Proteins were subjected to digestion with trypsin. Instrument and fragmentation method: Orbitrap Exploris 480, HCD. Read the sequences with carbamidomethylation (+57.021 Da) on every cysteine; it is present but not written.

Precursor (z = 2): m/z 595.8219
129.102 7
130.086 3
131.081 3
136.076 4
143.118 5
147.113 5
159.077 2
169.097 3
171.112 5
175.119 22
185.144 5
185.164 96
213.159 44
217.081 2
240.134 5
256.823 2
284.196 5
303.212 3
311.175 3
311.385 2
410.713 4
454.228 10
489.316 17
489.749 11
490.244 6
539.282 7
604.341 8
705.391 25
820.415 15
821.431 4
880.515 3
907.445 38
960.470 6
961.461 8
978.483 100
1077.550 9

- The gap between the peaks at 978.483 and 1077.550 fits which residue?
  Subtraction gives 99.067, which matches the residue mass of valine (V) (99.068).

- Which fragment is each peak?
  175.119 y1 +R, 303.212 y2 +K, 489.316 y4 +SV, 604.341 y5 +D, 705.391 y6 +T, 820.415 y7 +D, 410.713 y7²⁺, 907.445 y8 +S, 454.228 y8²⁺, 978.483 y9 +A, 489.749 y9²⁺, 1077.550 y10 +V, 539.282 y10²⁺, 213.159 b2 +LV, 284.196 b3 +A, 960.470 y9-H2O, 961.461 y9-NH3, 185.164 a2, 131.081 int(AS-CO), 143.118 int(VA-CO), 159.077 int(AS), 171.112 int(VA), 217.081 int(DT)

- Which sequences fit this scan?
  LVASDTDSVKR
Chance of being right: 0.99
Next best: none close

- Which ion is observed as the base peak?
  It is y9 at m/z 978.483: the last 9 residues (ASDTDSVKR), charge 1+.